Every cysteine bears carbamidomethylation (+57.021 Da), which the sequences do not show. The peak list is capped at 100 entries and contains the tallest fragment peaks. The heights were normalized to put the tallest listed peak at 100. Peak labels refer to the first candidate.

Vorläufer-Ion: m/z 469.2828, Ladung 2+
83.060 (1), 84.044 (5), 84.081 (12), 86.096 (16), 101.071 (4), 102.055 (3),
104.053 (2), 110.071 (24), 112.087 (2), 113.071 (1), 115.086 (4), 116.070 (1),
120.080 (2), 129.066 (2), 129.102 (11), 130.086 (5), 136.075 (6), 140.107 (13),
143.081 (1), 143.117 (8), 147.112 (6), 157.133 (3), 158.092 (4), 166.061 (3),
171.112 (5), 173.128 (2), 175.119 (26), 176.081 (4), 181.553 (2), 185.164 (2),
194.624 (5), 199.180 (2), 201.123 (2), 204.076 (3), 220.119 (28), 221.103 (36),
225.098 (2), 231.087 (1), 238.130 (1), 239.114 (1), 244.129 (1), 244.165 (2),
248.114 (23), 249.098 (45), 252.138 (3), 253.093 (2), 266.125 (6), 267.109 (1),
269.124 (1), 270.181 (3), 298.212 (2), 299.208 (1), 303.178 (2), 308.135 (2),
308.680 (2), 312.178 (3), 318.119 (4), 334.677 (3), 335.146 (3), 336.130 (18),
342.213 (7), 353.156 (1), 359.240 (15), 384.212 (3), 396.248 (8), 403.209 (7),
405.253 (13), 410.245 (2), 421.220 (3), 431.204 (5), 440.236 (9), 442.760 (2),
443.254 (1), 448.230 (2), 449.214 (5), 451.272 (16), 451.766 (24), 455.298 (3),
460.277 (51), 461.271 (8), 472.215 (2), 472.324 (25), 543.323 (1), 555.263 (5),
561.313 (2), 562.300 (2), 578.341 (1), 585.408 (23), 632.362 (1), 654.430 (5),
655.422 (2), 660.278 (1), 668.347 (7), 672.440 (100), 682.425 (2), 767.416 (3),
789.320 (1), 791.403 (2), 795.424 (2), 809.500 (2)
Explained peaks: 84.04 (imm Q-NH3); 86.10 (imm L/I); 101.07 (a(1)); 110.07 (imm H); 112.09 (imm R-NH3); 158.09 (y(1)-NH3); 173.13 (int(SL-CO)); 175.12 (y(1)); 201.12 (int(SL)); 225.10 (int(HS)); 238.13 (a(2)); 248.11 (b(2)-H2O); 249.10 (b(2)-NH3); 266.13 (b(2)); 298.21 (int(LK[+56.0262])); 335.15 (b(3)-H2O); 336.13 (b(3)-NH3); 342.21 (y(2)-NH3); 353.16 (b(3)); 359.24 (y(2)); 396.25 (y(6)-H2O++); 405.25 (y(6)++); 448.23 (b(4)-H2O); 449.21 (b(4)-NH3); 455.30 (y(3)-NH3); 460.28 (p-H2O++); 472.32 (y(3)); 561.31 (b(5)-H2O); 562.30 (b(5)-NH3); 585.41 (y(4)); 654.43 (y(5)-H2O); 672.44 (y(5)); 809.50 (y(6))
Leading candidate: QHSLLK[+56.0262]R (good)
Calculated monoisotopic mass: 936.5505 Da; Intensity explained: 59%; Backbone bonds with an ion: 6 of 6; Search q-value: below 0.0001; Taxon: Homo sapiens; Observed mass: 936.551 Da; Stretches of unproven order: none

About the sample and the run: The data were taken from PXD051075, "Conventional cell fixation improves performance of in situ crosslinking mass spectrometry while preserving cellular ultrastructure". Species in the dataset: Escherichia coli and Homo sapiens. Enzymatic digestion was performed using trypsin. How were the spectra acquired? On Orbitrap Eclipse, using HCD.